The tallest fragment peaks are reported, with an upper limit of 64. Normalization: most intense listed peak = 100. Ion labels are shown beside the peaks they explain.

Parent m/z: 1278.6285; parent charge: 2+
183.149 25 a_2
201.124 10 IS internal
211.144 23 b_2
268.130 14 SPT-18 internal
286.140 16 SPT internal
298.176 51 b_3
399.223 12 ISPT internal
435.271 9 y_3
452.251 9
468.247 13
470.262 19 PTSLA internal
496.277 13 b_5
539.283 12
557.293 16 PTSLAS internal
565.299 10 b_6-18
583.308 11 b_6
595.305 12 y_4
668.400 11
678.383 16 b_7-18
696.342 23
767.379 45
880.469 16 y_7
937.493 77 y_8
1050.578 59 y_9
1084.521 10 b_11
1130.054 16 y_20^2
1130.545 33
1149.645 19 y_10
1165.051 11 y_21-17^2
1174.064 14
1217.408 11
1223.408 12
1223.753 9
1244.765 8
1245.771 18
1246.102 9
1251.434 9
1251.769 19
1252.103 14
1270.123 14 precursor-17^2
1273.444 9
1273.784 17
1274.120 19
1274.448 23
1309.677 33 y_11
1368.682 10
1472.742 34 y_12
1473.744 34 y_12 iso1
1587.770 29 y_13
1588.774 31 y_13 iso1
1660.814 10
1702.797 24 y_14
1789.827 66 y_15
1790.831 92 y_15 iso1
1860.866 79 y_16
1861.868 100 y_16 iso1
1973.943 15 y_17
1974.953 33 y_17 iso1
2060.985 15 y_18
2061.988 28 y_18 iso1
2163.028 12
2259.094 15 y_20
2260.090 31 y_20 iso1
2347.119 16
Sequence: PISPTSLASDDYC[Carbamidomethyl]VLGLATC[Carbamidomethyl]FLR
Reliability: very high
Competing matches: none in contention
Formula: C112H178N28O36S2
Monoisotopic mass: 2555.2400 Da
Error: +1.0 ppm
Bond coverage: 16 of 22
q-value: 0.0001
Precursor neutral mass: 2555.242 Da
Order not fixed by the main ion series: P1-I2, P4-T5, L17-T19, F21-R23

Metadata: Organism of origin: Synechocystis sp. PCC 6803 substr. GT-I. The sample: strain: PCC 6803 substrain GT-I; material: cells; medium: BG-11; setting: turbidostat photobioreactor, artificial day-night light regime, 7% CO2. For digestion, trypsin was used. Data were collected with HCD fragmentation on Q Exactive HF.